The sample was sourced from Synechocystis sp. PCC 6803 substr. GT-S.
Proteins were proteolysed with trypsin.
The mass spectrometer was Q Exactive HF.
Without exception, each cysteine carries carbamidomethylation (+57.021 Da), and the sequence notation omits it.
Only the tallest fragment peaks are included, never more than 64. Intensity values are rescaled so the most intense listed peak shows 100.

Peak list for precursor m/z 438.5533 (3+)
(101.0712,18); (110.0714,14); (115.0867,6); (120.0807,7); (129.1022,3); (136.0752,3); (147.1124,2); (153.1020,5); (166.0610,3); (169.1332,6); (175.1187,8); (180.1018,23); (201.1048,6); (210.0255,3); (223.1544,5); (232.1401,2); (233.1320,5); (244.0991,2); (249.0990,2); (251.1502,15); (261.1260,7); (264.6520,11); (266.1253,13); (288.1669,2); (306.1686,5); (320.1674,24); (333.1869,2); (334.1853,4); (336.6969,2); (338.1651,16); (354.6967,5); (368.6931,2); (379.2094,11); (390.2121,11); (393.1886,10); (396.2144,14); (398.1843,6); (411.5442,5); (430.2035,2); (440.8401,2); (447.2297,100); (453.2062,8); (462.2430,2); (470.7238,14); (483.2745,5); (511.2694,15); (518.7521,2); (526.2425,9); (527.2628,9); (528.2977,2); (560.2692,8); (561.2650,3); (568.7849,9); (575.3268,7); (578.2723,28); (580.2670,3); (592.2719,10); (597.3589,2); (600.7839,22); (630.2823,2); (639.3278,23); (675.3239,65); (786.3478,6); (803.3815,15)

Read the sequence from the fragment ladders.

The 3+ precursor at m/z 438.5533 corresponds to a neutral mass of 1312.638 Da.

y ladder (C-terminus first), start = water + proton (19.018):
y1 175.1187: +156.1009 = R
y2 232.1401: +57.0214 = G
y3 333.1869: +101.0468 = T
y4 390.2121: +57.0252 = G
y5 447.2297: +57.0176 = G
y6 578.2723: +131.0426 = M
y7 675.3239: +97.0516 = P
y8 803.3815: +128.0576 = Q
What is left from the last y ion to MH+: 510.26 = a gap of unknown composition

From the N-terminus, the b series, with one proton (1.007) as its origin:
b2 261.1260: +260.1187 = perhaps L/I + M(+15.99), or P + Y (order unknown)
b4 511.2694: +250.1434 = perhaps H + L/I (order unknown)
b5 639.3278: +128.0584 = Q

Sequence with mass gaps: [260.1187 Da][250.1434 Da]QPMGGTGR.

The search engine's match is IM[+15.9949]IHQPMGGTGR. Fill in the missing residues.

The gap of 260.1187 is IM[+15.9949], calculated 260.119.
The gap of 250.1434 is IH, calculated 250.143.
Calculated mass 1312.638 Da; observed 1312.638 Da.

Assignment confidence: very high, 99%
Peaks accounted for: 175.1187 (y1); 232.1401 (y2); 333.1869 (y3); 390.2121 (y4); 447.2297 (y5); 578.2723 (y6); 675.3239 (y7); 338.1651 (y7++); 803.3815 (y8); 470.7238 (y9++); 527.2628 (y10++); 600.7839 (y11++); 261.1260 (b2); 511.2694 (b4); 639.3278 (b5); 320.1674 (b5++); 368.6931 (b6++); 430.2035 (y5-NH3); 786.3478 (y8-NH3); 393.1886 (y8-H2O++); 518.7521 (y10-NH3++); 568.7849 (y11-CH4SO++); 592.2719 (y11-NH3++); 575.3268 (b5-CH4SO); 561.2650 (b11-H2O++); 233.1320 (a2); 483.2745 (a4); 223.1544 (int(IH-CO)); 251.1502 (int(IH)); 266.1253 (int(HQ)); 379.2094 (int(IHQ)); 398.1843 (int(M[+15.9949]IH)); 526.2425 (int(M[+15.9949]IHQ)); 101.0712 (Q immonium); 110.0714 (H immonium)